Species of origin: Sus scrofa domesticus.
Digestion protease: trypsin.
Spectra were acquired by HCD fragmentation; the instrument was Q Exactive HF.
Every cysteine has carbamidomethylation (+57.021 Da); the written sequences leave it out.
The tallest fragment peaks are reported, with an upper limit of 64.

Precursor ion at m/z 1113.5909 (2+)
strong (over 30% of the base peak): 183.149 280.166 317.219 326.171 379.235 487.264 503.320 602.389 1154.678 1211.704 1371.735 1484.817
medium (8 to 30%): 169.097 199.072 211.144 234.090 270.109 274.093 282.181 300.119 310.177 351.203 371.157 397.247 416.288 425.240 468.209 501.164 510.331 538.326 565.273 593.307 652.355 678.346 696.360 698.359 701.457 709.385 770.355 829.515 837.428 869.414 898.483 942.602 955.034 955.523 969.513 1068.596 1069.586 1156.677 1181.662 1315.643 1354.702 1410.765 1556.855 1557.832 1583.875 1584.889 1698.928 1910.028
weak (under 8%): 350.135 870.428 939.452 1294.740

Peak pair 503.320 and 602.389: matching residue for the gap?
The match is valine (V): gap 99.069, residue mass 99.068.

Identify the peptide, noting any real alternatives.
DTTPLS(fo)VLCGPDIQVVSVGIK (0.90)

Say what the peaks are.
183.149 is int. PL-CO, 199.072 is b2-H2O, 211.144 is int. PL, 270.109 is int. GPD, 300.119 is b3-H2O, 317.219 is y3, 326.171 is int. PLS(fo), 416.288 is y4, 425.240 is int. PLS(fo)V, 503.320 is y5, 538.326 is int. PLS(fo)VL, 602.389 is y6, 698.359 is int. PLS(fo)VLC, 701.457 is y7, 829.515 is y8, 942.602 is y9, 955.034 is y18²⁺, 1154.678 is y11, 1211.704 is y12, 1354.702 is y13-NH3, 1371.735 is y13, 1484.817 is y14, 1583.875 is y15, 1584.889 is y15 13C, 1698.928 is y16

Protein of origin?
Collagen alpha-1(VI) chain (A0A480QX91), residues 859 to 879 (not unique: other genes encoding it, 6).

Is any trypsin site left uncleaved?
No missed sites.

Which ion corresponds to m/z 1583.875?
Ion y15 is the peak at m/z 1583.875: the last 15 residues (VLCGPDIQVVSVGIK), charge 1+.